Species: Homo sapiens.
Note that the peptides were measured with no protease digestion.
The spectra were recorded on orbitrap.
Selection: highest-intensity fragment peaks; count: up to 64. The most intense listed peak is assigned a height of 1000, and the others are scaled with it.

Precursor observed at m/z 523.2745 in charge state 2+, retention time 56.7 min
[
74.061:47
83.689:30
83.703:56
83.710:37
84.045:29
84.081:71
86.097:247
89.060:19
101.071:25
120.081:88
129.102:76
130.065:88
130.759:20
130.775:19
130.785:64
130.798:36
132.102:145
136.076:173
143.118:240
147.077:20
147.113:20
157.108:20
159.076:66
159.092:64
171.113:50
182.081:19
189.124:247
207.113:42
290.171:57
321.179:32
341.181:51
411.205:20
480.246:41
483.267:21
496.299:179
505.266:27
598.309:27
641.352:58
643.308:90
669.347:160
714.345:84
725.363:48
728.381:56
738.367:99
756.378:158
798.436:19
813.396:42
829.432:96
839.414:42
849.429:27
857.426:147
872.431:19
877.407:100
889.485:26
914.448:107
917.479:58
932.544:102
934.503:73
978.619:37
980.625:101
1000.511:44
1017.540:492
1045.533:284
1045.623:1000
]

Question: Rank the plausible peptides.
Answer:
* APRGTWSTGL | almost certain, 99%

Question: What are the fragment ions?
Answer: 132.102 y1; 189.124 y2; 290.171 y3; 483.267 b5; 669.347 b6; 756.378 b7; 857.426 b8; 914.448 b9; 171.113 y2-H2O; 738.367 b7-H2O; 839.414 b8-H2O; 641.352 a6; 728.381 a7; 829.432 a8; 598.309 PRGTW internal; 74.061 immonium T; 86.097 immonium L/I; 159.092 immonium W

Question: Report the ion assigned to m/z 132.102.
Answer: The m/z 132.102 peak is y1, meaning the last residue (L), charge 1+.

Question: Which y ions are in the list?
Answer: y1, y2 and y3.

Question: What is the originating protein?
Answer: Polyglutamine-binding protein 1 (PQBP1, O60828), residues 212 to 221.

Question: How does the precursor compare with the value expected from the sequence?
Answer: The expected m/z is 523.2749, making the error -0.8 ppm.